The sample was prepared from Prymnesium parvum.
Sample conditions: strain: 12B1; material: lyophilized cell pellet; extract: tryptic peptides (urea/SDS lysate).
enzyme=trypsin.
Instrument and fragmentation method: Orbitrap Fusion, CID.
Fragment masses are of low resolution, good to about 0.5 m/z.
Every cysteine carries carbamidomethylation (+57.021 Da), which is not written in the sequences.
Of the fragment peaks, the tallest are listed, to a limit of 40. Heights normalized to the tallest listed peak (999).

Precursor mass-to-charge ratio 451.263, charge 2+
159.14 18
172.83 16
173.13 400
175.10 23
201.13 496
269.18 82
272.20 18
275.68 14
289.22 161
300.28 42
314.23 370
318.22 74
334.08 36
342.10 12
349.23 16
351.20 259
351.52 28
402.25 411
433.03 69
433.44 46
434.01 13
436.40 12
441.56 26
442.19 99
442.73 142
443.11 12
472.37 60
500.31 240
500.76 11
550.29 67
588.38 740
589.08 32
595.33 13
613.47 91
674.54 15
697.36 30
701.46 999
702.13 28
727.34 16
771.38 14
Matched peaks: 159.14 (Imm-W); 173.13 (a2+); 175.10 (y1+); 201.13 (b2+); 289.22 (y2+); 314.23 (b3+); 351.20 (y5++); 402.25 (y3+); 442.19 (precursor-H2O++); 472.37 (a4+); 500.31 (b4+); 588.38 (y4+); 613.47 (b5+); 701.46 (y5+)
Putative peptide: SLLWLNR (confidence 0.95)
Backbone bonds with an ion: 5 of 6